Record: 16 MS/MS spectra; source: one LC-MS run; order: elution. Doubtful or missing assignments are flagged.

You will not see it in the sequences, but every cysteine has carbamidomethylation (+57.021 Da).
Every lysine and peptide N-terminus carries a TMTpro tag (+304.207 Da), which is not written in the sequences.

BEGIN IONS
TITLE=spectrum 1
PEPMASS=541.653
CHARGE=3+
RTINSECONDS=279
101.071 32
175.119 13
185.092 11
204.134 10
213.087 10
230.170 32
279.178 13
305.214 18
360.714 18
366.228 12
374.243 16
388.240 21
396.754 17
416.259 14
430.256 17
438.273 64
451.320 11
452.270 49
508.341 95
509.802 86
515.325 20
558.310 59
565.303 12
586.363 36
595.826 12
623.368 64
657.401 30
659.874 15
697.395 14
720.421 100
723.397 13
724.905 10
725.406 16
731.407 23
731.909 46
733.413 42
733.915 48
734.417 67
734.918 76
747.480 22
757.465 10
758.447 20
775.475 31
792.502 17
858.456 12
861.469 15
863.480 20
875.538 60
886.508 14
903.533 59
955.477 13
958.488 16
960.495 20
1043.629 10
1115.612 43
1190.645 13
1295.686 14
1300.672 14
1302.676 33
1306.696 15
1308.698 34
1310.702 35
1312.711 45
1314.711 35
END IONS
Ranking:
1. RAAATQPDGK, secure
Protein match: Staphylococcal nuclease domain-containing protein 1 (Snd1, Q78PY7)
Species: Mus musculus
Neutral mass: 1621.937 Da
Peaks accounted for:
ion	m/z
y1	451.320
y2	508.341
y3	623.368
y4	720.421
y4²⁺	360.714
b5	775.475
b5²⁺	388.240
b6	903.533
b6²⁺	452.270
b8	1115.612
b8²⁺	558.310
b2-NH3	515.325
b3-NH3	586.363
b4-NH3	657.401
b5-H2O	757.465
b5-NH3	758.447
b6-NH3	886.508
a5	747.480
a6	875.538
immonium Q	101.071
tag ion	305.214

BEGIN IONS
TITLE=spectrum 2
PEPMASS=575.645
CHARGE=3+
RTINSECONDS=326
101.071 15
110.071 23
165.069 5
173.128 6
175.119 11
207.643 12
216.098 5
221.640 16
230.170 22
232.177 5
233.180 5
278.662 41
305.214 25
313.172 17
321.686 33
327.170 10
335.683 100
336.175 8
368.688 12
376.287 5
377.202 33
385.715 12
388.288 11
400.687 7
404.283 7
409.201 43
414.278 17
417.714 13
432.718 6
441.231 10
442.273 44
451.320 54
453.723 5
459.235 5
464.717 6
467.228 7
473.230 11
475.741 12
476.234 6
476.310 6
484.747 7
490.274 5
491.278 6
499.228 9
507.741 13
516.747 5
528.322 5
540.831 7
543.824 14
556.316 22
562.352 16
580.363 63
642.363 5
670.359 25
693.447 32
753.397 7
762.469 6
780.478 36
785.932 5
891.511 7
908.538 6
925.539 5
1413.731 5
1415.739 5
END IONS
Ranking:
1. HNNM[Oxidation]QSLEK, secure
Protein match: Serine palmitoyltransferase 2 (Sptlc2, P97363)
Species: Mus musculus
Neutral mass: 1723.913 Da
Peaks accounted for:
ion	m/z
y1	451.320
y2	580.363
y3	693.447
y4	780.478
y5	908.538
b1	442.273
b1²⁺	221.640
b2	556.316
b2²⁺	278.662
b3	670.359
b3²⁺	335.683
b4²⁺	409.201
b5²⁺	473.230
b6²⁺	516.747
y2-H2O	562.352
y4-H2O	762.469
y5-NH3	891.511
b3-NH3²⁺	327.170
b4-CH4SO	753.397
b4-NH3²⁺	400.687
b5-NH3²⁺	464.717
b6-H2O²⁺	507.741
a1	414.278
a2	528.322
a3	642.363
int QS	216.098
immonium Q	101.071
immonium H	110.071
tag ion	305.214

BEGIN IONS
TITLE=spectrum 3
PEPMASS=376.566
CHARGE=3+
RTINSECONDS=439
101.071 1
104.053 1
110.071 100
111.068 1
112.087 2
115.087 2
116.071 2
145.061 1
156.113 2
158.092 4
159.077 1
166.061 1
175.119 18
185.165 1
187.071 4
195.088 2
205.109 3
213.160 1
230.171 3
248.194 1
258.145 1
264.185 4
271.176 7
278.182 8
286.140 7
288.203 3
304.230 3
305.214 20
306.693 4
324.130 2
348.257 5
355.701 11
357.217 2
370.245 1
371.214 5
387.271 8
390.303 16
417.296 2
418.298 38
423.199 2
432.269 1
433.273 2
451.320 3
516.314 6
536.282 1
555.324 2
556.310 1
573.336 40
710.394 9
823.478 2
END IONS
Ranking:
1. LHGEVIR, uncertain
2. LHGEVLR, uncertain
Leucine and isoleucine cannot be told apart here.
Neutral mass: 1126.676 Da
Peaks accounted for for the leading candidate:
ion	m/z
y1	175.119
y2	288.203
y3	387.271
y4	516.314
y5	573.336
y6	710.394
y6²⁺	355.701
b1	418.298
b2²⁺	278.182
b3²⁺	306.693
b4²⁺	371.214
y1-NH3	158.092
y2-NH3	271.176
y3-NH3	370.245
y5-H2O	555.324
y5-NH3	556.310
a1	390.303
int GE-CO	159.077
int VI-CO	185.165
int GE	187.071
int HG	195.088
int VI	213.160
int GEV	286.140
int HGE	324.130
int HGEV	423.199
immonium H	110.071
immonium R-NH3	112.087
tag ion	305.214

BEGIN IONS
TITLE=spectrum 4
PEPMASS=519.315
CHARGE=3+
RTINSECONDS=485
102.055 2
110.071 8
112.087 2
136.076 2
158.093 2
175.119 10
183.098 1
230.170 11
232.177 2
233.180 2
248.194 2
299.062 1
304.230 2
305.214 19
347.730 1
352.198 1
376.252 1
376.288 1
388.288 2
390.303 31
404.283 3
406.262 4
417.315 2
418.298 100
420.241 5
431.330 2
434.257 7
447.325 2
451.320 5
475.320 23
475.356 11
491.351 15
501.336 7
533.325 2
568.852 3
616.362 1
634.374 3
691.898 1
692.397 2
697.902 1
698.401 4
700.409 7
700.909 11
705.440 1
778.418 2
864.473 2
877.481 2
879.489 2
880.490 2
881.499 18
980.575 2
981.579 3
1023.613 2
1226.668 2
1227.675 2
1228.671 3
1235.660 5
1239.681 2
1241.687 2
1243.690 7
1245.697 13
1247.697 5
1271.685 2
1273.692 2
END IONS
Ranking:
1. DITVESKR, probable
Protein match: Translin-associated protein X (Tsnax, Q9QZE7)
Species: Mus musculus
Neutral mass: 1554.923 Da
Peaks accounted for:
ion	m/z
y1	175.119
y3²⁺	347.730
y6	1023.613
y7²⁺	568.852
b1	420.241
b2	533.325
b3	634.374
y1-NH3	158.093
b3-H2O	616.362
immonium E	102.055
immonium R-NH3	112.087
tag ion	305.214

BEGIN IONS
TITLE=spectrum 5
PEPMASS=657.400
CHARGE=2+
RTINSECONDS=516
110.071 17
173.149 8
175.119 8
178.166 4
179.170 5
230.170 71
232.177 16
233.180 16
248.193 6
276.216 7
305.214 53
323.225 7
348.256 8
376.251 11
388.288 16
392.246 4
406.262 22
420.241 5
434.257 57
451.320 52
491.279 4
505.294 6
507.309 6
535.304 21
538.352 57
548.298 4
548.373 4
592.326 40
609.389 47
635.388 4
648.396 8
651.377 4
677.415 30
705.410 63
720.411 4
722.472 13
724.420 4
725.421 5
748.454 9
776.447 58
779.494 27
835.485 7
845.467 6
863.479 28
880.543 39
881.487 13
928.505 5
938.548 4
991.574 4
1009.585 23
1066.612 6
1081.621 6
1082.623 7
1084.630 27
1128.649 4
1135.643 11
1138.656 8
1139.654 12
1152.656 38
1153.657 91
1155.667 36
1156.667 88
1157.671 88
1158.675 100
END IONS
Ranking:
1. ETGLASK, secure
Protein match: Rho guanine nucleotide exchange factor TIAM1 (Tiam1, Q60610)
Species: Mus musculus
Neutral mass: 1312.785 Da
Peaks accounted for:
ion	m/z
y1	451.320
y2	538.352
y3	609.389
y4	722.472
y5	779.494
y6	880.543
b1	434.257
b2	535.304
b3	592.326
b4	705.410
b5	776.447
b6	863.479
b6-H2O	845.467
a1	406.262
a2	507.309
a4	677.415
a5	748.454
a6	835.485
prec-H2O²⁺	648.396
tag ion	305.214

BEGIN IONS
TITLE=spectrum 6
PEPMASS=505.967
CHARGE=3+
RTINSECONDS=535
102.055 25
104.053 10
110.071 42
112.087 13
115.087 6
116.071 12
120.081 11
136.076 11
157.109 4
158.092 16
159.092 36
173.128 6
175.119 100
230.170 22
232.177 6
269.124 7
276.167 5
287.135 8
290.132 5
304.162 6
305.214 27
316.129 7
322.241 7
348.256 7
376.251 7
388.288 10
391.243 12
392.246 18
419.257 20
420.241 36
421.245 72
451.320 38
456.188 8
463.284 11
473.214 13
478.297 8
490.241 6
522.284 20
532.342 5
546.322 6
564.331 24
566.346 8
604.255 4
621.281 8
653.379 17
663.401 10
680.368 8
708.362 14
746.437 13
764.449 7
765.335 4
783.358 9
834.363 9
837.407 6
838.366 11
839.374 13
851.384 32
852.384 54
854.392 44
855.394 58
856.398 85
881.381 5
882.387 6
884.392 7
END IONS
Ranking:
1. SATVTVSDK, probable
Protein match: Type II inositol 1,4,5-trisphosphate 5-phosphatase (Inpp5b, Q8K337)
Species: Mus musculus
Neutral mass: 1514.879 Da
Peaks accounted for:
ion	m/z
y1	451.320
y2	566.346
y3	653.379
b1	392.246
b2	463.284
b3	564.331
b4	663.401
b5	764.449
b3-H2O	546.322
b5-H2O	746.437
tag ion	305.214

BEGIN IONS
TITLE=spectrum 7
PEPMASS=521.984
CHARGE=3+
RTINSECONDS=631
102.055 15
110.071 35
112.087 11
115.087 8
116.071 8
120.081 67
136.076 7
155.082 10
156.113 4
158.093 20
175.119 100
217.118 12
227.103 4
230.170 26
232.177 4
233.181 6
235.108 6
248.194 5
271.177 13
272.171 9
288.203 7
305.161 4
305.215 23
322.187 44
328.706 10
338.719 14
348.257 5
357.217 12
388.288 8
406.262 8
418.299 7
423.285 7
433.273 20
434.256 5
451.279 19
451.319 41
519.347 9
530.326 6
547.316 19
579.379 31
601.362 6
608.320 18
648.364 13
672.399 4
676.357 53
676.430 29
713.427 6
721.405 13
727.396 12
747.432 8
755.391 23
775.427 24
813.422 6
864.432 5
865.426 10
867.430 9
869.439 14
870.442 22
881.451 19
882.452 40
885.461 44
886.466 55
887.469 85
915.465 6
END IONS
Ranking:
1. QNEVLPGAK, secure
Protein match: Autophagy-related protein 2 homolog B (Atg2b, Q80XK6)
Species: Mus musculus
Neutral mass: 1562.930 Da
Peaks accounted for:
ion	m/z
y1	451.319
y3	579.379
y4	676.430
y4²⁺	338.719
b1	433.273
b2	547.316
b3	676.357
b4	775.427
a3	648.364
a4	747.432
immonium E	102.055
tag ion	305.215

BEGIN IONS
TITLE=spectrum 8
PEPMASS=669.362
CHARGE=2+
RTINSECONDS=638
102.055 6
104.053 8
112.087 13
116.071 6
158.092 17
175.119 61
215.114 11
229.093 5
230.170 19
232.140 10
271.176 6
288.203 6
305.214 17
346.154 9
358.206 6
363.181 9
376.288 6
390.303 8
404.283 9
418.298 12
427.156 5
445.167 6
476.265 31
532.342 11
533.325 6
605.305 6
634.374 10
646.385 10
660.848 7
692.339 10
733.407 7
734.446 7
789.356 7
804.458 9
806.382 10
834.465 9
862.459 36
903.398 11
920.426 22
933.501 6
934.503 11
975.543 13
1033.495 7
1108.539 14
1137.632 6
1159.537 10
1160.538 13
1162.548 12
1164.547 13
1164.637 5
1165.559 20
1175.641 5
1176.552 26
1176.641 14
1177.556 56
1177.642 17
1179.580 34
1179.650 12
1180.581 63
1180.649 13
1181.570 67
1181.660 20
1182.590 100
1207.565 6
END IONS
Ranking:
1. LNNSELMGR, secure
Protein match: RNA-binding protein 34 (Rbm34, Q8C5L7)
Species: Mus musculus
Neutral mass: 1336.709 Da
Peaks accounted for:
ion	m/z
y1	175.119
y2	232.140
y3	363.181
y4	476.265
y5	605.305
y6	692.339
y7	806.382
y8	920.426
b1	418.298
b2	532.342
b3	646.385
b5	862.459
b6	975.543
y1-NH3	158.092
y2-NH3	215.114
y3-NH3	346.154
y7-NH3	789.356
y8-NH3	903.398
a1	390.303
a5	834.465
prec-NH3²⁺	660.848
int NNSE	445.167
immonium E	102.055
immonium M	104.053
immonium R-NH3	112.087
tag ion	305.214

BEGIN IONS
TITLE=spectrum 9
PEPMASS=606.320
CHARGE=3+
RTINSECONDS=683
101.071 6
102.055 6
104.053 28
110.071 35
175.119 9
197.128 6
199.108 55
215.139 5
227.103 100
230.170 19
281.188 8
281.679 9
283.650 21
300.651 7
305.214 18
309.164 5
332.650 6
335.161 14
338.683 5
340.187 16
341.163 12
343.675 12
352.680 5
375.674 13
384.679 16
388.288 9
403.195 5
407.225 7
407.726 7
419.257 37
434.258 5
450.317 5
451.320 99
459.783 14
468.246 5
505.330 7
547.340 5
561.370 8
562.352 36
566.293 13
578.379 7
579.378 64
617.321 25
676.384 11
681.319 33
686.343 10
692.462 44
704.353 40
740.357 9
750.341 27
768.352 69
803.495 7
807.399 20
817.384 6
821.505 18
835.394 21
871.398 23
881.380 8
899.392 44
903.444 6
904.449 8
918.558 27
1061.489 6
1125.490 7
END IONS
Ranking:
1. NM[Oxidation]DSMPELQK, secure
Protein match: Regulator of nonsense transcripts 1 (Upf1, Q9EPU0)
Species: Mus musculus
Neutral mass: 1815.938 Da
Peaks accounted for:
ion	m/z
y1	451.320
y2	579.378
y3	692.462
y4	821.505
y5	918.558
y5²⁺	459.783
b1	419.257
b2	566.293
b3	681.319
b4	768.352
b5	899.392
b7	1125.490
y2-H2O	561.370
y2-NH3	562.352
y2-NH3²⁺	281.679
y4-H2O	803.495
y8-H2O²⁺	617.321
b4-CH4SO	704.353
b4-H2O	750.341
b5-CH4SO	835.394
b5-H2O	881.380
b7-CH4SO	1061.489
a4	740.357
a5	871.398
int PE-CO	199.108
int PE	227.103
int PEL	340.187
int PELQ	468.246
immonium Q	101.071
immonium E	102.055
immonium M	104.053
tag ion	305.214

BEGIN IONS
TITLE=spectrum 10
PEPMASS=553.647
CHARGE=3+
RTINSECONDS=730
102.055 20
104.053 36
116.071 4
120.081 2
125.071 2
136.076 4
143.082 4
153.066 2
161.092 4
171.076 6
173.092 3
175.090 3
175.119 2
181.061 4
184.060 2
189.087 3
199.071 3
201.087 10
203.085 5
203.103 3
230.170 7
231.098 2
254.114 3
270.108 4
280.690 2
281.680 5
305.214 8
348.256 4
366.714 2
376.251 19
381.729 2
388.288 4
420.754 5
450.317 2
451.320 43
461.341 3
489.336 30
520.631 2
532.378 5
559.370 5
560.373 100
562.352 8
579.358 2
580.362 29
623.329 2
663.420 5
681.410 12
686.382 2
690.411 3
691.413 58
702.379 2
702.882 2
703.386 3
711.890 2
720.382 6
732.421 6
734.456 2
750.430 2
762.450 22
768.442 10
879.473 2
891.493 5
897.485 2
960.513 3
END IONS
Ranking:
1. ALAMAESTEK, secure
Protein match: E3 ubiquitin-protein ligase HUWE1 (Huwe1, Q7TMY8)
Species: Mus musculus
Neutral mass: 1657.919 Da
Peaks accounted for:
ion	m/z
y1	451.320
y2	580.362
y3	681.410
y4	768.442
y5	897.485
b1	376.251
b2	489.336
b3	560.373
b4	691.413
b5	762.450
b6	891.493
y2-H2O	562.352
y2-H2O²⁺	281.680
y4-H2O	750.430
y5-H2O	879.473
b7-H2O	960.513
a1	348.256
a2	461.341
a3	532.378
a4	663.420
a5	734.456
int ST-CO	161.092
int ST-H2O	171.076
int AE-CO	173.092
int AM-CO	175.090
int ST	189.087
int AE	201.087
int AM	203.085
int TE-CO	203.103
int TE	231.098
immonium E	102.055
immonium M	104.053
tag ion	305.214

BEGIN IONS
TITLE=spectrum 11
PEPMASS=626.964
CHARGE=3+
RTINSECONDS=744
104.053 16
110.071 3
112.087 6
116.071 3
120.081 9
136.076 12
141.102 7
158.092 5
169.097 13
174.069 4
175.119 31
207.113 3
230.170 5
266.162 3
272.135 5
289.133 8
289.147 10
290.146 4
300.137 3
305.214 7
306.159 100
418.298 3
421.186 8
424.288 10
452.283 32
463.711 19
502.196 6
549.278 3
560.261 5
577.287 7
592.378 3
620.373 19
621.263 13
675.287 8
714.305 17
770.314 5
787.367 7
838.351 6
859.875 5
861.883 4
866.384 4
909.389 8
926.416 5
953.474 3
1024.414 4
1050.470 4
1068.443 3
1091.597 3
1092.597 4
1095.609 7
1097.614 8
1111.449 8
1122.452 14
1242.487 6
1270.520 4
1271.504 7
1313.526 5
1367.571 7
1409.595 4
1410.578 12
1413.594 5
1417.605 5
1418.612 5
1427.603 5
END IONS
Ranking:
1. FPAMSDAYDRDMR, secure
Neutral mass: 1877.870 Da
Peaks accounted for:
ion	m/z
y1	175.119
y2	306.159
y3	421.186
y4	577.287
y4²⁺	289.147
y7	926.416
y7²⁺	463.711
y12	1427.603
y12²⁺	714.305
b1	452.283
b3	620.373
b6	953.474
b11²⁺	787.367
y1-NH3	158.092
y2-NH3	289.133
y4-NH3	560.261
y5-NH3	675.287
y6-NH3	838.351
y7-NH3	909.389
y8-NH3	1024.414
y9-NH3	1111.449
y10-NH3	1242.487
y11-NH3	1313.526
y12-H2O	1409.595
y12-NH3	1410.578
a1	424.288
a3	592.378
int PA-CO	141.102
int PA	169.097
int DR	272.135
int PAM	300.137
int PAMSD	502.196
immonium M	104.053
immonium R-NH3	112.087
immonium F	120.081
immonium Y	136.076
tag ion	305.214

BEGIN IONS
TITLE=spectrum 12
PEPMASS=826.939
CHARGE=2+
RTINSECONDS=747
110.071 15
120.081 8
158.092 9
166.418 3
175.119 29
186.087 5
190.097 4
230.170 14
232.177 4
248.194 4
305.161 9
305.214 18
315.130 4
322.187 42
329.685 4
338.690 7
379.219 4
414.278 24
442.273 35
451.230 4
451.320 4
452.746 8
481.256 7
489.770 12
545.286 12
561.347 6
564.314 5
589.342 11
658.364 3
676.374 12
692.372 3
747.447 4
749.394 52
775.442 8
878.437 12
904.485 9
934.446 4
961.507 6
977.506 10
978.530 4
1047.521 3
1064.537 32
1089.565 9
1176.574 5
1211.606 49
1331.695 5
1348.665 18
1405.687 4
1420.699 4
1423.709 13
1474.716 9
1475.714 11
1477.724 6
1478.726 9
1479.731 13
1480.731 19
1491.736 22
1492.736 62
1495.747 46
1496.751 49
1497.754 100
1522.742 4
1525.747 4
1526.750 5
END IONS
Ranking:
1. HFSVEGQLEFR, secure
Neutral mass: 1651.863 Da
Peaks accounted for:
ion	m/z
y1	175.119
y2	322.187
y3	451.230
y4	564.314
y5	692.372
y6	749.394
y7	878.437
y8	977.506
y9	1064.537
y10	1211.606
b1	442.273
b2	589.342
b3	676.374
b4	775.442
b5	904.485
b5²⁺	452.746
b6	961.507
b6²⁺	481.256
b7	1089.565
b7²⁺	545.286
b9	1331.695
y1-NH3	158.092
y2-NH3	305.161
b3-H2O	658.364
a1	414.278
a2	561.347
a4	747.447
int GQ	186.087
int EGQ	315.130
immonium H	110.071
immonium F	120.081
tag ion	305.214

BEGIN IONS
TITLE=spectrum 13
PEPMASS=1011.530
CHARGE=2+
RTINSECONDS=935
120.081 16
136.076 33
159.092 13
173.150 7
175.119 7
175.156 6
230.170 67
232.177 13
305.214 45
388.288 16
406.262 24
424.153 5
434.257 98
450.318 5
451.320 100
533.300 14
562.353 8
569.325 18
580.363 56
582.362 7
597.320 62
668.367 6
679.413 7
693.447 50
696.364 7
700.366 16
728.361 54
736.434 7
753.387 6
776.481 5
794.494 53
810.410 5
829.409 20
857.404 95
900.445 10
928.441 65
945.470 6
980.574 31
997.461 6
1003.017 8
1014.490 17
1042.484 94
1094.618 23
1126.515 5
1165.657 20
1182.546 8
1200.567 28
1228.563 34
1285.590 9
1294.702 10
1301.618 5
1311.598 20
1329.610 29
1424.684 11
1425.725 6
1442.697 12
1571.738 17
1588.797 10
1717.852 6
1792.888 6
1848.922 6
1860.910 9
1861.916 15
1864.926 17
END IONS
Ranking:
1. EYMEANWTLEK, secure
Protein match: Nuclear pore complex protein Nup107 (Nup107, Q8BH74)
Species: Mus musculus
Neutral mass: 2021.045 Da
Peaks accounted for:
ion	m/z
y1	451.320
y2	580.363
y3	693.447
y4	794.494
y5	980.574
y6	1094.618
y7	1165.657
y8	1294.702
y9	1425.725
y10	1588.797
b1	434.257
b2	597.320
b3	728.361
b4	857.404
b5	928.441
b6	1042.484
b7	1228.563
b8	1329.610
b9	1442.697
b10	1571.738
y2-H2O	562.353
y4-H2O	776.481
b8-H2O	1311.598
b9-H2O	1424.684
a1	406.262
a2	569.325
a3	700.366
a4	829.409
a5	900.445
a6	1014.490
a7	1200.567
a8	1301.618
prec-NH3²⁺	1003.017
int YME	424.153
immonium Y	136.076
immonium W	159.092
tag ion	305.214

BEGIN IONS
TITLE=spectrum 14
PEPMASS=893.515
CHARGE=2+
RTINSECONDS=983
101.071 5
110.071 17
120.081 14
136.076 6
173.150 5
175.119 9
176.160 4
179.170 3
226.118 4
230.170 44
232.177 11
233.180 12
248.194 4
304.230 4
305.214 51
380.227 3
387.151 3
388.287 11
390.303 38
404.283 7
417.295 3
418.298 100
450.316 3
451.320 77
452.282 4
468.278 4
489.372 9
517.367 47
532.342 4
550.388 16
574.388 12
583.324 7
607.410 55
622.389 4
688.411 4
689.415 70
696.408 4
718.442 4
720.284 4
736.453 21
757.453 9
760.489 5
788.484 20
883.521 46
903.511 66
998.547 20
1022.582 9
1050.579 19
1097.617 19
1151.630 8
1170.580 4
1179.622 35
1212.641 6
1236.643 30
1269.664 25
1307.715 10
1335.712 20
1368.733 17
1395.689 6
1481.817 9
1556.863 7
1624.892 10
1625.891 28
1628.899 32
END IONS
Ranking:
1. LVGDVDFEGVK, secure
Protein match: Bifunctional methylenetetrahydrofolate dehydrogenase/cyclohydrolase, mitochondrial (Mthfd2, P18155)
Species: Mus musculus
Neutral mass: 1785.015 Da
Peaks accounted for:
ion	m/z
y1	451.320
y2	550.388
y3	607.410
y4	736.453
y5	883.521
y6	998.547
y7	1097.617
y8	1212.641
y9	1269.664
y10	1368.733
b1	418.298
b2	517.367
b3	574.388
b4	689.415
b5	788.484
b6	903.511
b7	1050.579
b8	1179.622
b9	1236.643
b10	1335.712
y4-H2O	718.442
a1	390.303
a2	489.372
a5	760.489
a7	1022.582
a8	1151.630
a10	1307.715
int GDVD	387.151
immonium F	120.081
tag ion	305.214

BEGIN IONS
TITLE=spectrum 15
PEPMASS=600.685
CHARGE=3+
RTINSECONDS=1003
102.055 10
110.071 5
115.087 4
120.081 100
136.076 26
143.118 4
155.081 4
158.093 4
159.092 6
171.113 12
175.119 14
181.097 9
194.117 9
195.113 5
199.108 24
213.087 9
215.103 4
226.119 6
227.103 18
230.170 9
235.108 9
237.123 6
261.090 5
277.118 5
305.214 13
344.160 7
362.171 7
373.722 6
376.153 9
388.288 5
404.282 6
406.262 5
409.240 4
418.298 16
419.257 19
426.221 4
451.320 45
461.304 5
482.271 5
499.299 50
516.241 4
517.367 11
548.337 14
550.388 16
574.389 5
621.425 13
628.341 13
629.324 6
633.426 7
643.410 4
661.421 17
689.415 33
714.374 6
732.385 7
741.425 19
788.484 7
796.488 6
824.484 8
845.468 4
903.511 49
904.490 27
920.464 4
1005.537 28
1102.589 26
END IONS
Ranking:
1. LVGDVDFEAVK, secure
Protein match: Bifunctional methylenetetrahydrofolate dehydrogenase/cyclohydrolase 2, mitochondrial (Mthfd2l, D3YZG8)
Species: Mus musculus
Neutral mass: 1799.033 Da
Peaks accounted for:
ion	m/z
y1	451.320
y2	550.388
y3	621.425
b1	418.298
b2	517.367
b3	574.389
b4	689.415
b5	788.484
b6	903.511
a4	661.421
int VDF	362.171
immonium E	102.055
immonium F	120.081
tag ion	305.214

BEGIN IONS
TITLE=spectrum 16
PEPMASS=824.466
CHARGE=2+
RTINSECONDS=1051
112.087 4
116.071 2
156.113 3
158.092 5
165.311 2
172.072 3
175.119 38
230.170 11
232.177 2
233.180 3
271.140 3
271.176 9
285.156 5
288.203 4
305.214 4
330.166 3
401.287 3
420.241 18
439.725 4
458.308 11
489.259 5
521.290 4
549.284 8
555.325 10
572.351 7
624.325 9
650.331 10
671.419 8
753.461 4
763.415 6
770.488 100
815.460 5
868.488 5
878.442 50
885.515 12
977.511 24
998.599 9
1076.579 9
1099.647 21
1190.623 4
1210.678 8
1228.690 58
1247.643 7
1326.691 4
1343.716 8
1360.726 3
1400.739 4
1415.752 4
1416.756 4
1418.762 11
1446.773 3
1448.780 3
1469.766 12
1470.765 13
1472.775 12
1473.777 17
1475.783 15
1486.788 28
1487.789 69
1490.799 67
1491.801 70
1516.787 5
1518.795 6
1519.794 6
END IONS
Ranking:
1. DETLDVVNGLLR, secure
Protein match: 7-methylguanosine phosphate-specific 5'-nucleotidase (Nt5c3b, Q3UFY7)
Species: Mus musculus
Neutral mass: 1646.917 Da
Peaks accounted for:
ion	m/z
y1	175.119
y2	288.203
y3	401.287
y4	458.308
y5	572.351
y6	671.419
y7	770.488
y8	885.515
y9	998.599
y10	1099.647
y11	1228.690
b1	420.241
b2	549.284
b3	650.331
b4	763.415
b5	878.442
b6	977.511
b7	1076.579
b8	1190.623
b9	1247.643
b10	1360.726
y1-NH3	158.092
y2-NH3	271.176
y5-NH3	555.325
y7-NH3	753.461
y8-NH3	868.488
y11-H2O	1210.678
a2	521.290
prec-H2O²⁺	815.460
int NG	172.072
int VNG	271.140
int NGL	285.156
int TLD	330.166
immonium R-NH3	112.087
tag ion	305.214

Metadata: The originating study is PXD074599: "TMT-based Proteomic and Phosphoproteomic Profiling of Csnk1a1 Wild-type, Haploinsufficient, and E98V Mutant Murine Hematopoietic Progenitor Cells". The sample analysed here came from Mus musculus. The study profiles the proteome and phosphoproteome of murine hematopoietic progenitor cells carrying different Csnk1a1 genotypes: wild type, heterozygous floxed, Cre-excised haploinsufficient (modelling del(5q) MDS) and the E98V point mutant. All genotypes were multiplexed with TMTpro 16-plex labelling, and the pooled peptides were high-pH fractionated, with phosphopeptides enriched for the phosphoproteome. The sample: material: hematopoietic progenitor cells; extract: total proteome; mixed genotypes: Csnk1a1 wild type, heterozygous floxed, haploinsufficient, E98V mutant; fraction: 28. Protein digestion was performed with trypsin. For these measurements the instrument was Orbitrap Exploris 480 and fragmentation was done by HCD.